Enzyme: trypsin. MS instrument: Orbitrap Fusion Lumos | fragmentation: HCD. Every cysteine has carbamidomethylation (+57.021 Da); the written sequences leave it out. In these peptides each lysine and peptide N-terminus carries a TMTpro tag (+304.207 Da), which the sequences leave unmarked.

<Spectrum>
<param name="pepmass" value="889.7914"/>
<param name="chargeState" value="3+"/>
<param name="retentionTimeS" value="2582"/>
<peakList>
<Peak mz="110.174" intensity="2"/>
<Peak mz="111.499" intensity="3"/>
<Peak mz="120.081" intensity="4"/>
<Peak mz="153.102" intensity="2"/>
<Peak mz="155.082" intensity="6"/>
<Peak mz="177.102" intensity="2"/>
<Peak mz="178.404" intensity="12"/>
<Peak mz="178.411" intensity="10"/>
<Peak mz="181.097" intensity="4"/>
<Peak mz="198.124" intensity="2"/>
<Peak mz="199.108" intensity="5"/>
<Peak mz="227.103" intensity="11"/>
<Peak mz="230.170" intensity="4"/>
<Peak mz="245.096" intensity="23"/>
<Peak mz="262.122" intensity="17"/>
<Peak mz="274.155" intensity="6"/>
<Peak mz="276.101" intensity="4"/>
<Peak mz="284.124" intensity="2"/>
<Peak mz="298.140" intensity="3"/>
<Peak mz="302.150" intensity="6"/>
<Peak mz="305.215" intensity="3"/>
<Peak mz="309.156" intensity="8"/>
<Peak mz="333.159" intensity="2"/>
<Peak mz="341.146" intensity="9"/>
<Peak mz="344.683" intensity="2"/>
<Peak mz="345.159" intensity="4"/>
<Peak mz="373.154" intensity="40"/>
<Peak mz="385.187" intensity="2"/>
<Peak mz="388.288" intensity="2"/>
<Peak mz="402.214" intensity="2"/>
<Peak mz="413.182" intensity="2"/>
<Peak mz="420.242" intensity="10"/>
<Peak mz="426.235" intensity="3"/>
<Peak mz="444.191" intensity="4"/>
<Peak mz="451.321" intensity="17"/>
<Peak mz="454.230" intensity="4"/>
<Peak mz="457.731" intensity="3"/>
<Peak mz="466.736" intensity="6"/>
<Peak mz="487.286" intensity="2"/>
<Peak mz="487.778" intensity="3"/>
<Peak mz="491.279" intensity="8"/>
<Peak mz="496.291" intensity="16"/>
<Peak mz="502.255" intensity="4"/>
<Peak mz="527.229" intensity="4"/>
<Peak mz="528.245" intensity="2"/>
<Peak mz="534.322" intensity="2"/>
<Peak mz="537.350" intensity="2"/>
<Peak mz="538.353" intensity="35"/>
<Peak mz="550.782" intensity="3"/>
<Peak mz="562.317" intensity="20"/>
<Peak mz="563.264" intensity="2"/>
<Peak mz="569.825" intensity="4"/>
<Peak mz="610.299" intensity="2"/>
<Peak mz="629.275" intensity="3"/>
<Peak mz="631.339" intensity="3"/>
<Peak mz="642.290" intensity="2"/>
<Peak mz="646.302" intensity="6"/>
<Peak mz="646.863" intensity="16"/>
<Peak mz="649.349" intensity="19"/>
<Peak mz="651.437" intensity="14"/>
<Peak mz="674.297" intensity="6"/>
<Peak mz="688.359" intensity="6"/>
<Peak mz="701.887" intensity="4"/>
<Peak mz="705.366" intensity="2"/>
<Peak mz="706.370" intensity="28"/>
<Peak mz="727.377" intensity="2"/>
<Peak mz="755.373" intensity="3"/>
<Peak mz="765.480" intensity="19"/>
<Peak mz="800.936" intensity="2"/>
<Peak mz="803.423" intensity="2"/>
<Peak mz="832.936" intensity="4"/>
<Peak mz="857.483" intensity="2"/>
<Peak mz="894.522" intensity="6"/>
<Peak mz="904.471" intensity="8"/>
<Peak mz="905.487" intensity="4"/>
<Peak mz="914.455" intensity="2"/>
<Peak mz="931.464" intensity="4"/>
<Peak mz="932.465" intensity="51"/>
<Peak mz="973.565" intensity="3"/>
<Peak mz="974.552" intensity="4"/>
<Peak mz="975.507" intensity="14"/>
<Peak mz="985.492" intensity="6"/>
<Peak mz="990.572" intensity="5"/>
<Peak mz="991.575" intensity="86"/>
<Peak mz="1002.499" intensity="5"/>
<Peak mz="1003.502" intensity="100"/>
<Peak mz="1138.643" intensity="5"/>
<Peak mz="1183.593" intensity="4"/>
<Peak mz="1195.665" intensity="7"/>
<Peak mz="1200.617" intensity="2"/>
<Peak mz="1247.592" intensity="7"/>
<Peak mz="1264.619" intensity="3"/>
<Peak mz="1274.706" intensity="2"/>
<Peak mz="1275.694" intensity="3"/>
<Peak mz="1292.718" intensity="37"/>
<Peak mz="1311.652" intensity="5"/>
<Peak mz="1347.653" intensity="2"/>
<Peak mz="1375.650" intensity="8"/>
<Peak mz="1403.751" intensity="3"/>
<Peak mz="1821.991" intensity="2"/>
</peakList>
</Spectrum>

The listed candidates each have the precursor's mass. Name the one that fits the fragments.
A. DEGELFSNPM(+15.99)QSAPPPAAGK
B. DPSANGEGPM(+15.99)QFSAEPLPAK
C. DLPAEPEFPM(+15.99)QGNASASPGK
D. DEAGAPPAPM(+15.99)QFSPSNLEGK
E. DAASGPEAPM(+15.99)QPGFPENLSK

Answer: E
Totals of matched b and y ions: 2 for A, 2 for B, 2 for C, 2 for D and 23 for E.

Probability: 99%
Marked peaks: 451.321 (y1), 538.353 (y2), 651.437 (y3), 765.480 (y4), 894.522 (y5), 991.575 (y6), 496.291 (y6++), 1138.643 (y7), 569.825 (y7++), 1195.665 (y8), 1292.718 (y9), 646.863 (y9++), 832.936 (y12++), 420.242 (b1), 491.279 (b2), 562.317 (b3), 649.349 (b4), 706.370 (b5), 803.423 (b6), 932.465 (b7), 1003.502 (b8), 1247.592 (b10), 1375.650 (b11), 973.565 (y6-H2O), 974.552 (y6-NH3), 487.286 (y6-H2O++), 487.778 (y6-NH3++), 1274.706 (y9-H2O), 1275.694 (y9-NH3), 1403.751 (y10-NH3), 701.887 (y10-H2O++), 800.936 (y12-CH4SO++), 631.339 (b4-H2O), 688.359 (b5-H2O), 914.455 (b7-H2O), 985.492 (b8-H2O), 1183.593 (b10-CH4SO), 1311.652 (b11-CH4SO), 534.322 (a3), 904.471 (a7), 975.507 (a8), 1347.653 (a11), 155.082 (internal-GP), 199.108 (internal-PE-CO), 227.103 (internal-PE), 245.096 (internal-PM(+15.99)), 276.101 (internal-M(+15.99)Q), 284.124 (internal-GPE), 298.140 (internal-PEA), 302.150 (internal-PGF), 341.146 (internal-PEN), 373.154 (internal-PM(+15.99)Q), 444.191 (internal-APM(+15.99)Q), 454.230 (internal-PENL), 527.229 (internal-PM(+15.99)QPG), 528.245 (internal-PGFPE), 642.290 (internal-PGFPEN), 674.297 (internal-PM(+15.99)QPGF), 120.081 (F immonium), 305.215 (intact tag)